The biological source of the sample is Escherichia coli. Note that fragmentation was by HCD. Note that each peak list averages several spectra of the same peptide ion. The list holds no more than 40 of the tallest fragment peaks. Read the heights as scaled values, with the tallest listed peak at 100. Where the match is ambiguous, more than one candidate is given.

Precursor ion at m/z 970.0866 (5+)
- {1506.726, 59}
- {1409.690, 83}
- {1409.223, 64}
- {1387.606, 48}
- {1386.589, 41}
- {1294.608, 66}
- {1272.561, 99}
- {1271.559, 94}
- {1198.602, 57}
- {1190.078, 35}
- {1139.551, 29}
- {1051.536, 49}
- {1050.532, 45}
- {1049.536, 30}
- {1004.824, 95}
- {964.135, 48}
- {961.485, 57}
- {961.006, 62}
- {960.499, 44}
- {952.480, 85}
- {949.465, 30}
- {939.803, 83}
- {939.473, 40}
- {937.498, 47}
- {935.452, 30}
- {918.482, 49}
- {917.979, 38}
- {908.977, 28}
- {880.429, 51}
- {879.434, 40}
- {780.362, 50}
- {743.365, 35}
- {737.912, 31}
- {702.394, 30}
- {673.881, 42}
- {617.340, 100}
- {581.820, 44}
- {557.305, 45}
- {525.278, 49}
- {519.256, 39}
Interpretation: KLNNQGHSIGIALGAC(cam)TVPAAGKPSFTLADNEMEFGVGIHGEPGIDR
Probability: 90%
Mods: carbamidomethylation on C16
Molecular formula: C210H333N61O67S2
Monoisotopic mass: 4845.3967 Da
Protein match: PEP-dependent dihydroxyacetone kinase, dihydroxyacetone-binding subunit DhaK (dhaK, P76015)
Residues: 179-225
Interpreted peaks:
b10++: 525.278
y5: 557.305
b11++: 581.820
b12++: 617.340
b13++: 673.881
b14++: 702.394
b15++: 737.912
y7: 743.365
b8: 879.434
y8: 880.429
b18-H2O++: 908.977
b18++: 917.979
b18++ isotope: 918.482
y29+++: 1004.824
b10: 1049.536
y10: 1050.532
y10 isotope: 1051.536
y24++: 1294.608
y29++: 1506.726